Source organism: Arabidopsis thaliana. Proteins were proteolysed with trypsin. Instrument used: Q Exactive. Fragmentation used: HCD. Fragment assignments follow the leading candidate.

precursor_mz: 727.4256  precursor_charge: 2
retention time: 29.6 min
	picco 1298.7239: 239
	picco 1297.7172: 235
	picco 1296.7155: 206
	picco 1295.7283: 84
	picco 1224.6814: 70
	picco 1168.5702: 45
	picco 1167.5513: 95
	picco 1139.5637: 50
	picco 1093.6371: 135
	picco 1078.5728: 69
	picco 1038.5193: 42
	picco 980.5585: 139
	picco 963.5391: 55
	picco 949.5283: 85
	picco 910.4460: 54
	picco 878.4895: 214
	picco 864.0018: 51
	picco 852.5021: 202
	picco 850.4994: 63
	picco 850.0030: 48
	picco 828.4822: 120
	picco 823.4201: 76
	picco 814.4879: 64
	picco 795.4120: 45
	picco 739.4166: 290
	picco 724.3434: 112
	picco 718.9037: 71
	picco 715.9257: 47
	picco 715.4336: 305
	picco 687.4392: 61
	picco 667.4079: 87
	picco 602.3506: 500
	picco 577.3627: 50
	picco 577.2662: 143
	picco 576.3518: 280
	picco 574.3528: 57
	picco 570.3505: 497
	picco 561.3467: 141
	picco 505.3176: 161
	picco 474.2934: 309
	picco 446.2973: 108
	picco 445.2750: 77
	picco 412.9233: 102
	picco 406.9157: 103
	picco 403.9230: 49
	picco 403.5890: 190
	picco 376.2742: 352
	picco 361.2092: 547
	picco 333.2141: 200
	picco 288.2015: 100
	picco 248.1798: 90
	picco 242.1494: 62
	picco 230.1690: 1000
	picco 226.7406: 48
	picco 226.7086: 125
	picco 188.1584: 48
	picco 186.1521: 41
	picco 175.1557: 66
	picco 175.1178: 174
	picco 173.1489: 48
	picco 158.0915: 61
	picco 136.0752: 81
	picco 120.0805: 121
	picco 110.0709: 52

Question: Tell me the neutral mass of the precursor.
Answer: The m/z less the proton mass (1.00728), all multiplied by 2, is 1452.837 Da.

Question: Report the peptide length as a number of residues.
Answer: The peptide is 8 residues long.

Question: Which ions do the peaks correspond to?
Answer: y1+ +K(+229.16) = 376.2742; y2+ +E = 505.3176; y3+ +A = 576.3518; y4+ +Y = 739.4166; y5+ +L = 852.5021; y6+ +Q = 980.5585; y7+ +I = 1093.6371; b1+ +(+229.16)-M = 361.2092; b2+ +I = 474.2934; b3+ +Q = 602.3506; b4+ +L = 715.4336; b5+ +Y = 878.4895; b6+ +A = 949.5283; b7+ +E = 1078.5728; y6-NH3+ = 963.5391; a1+ = 333.2141; a2+ = 446.2973; a3+ = 574.3528; a4+ = 687.4392; a5+ = 850.4994; precursor-NH3++ = 718.9037; internal-IQ = 242.1494; Imm-Y = 136.0752; tag ion = 230.1690; y3+ iso1 = 577.3627

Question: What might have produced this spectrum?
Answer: (+229.16)-MIQLYAEK(+229.16)
Certainty: 99%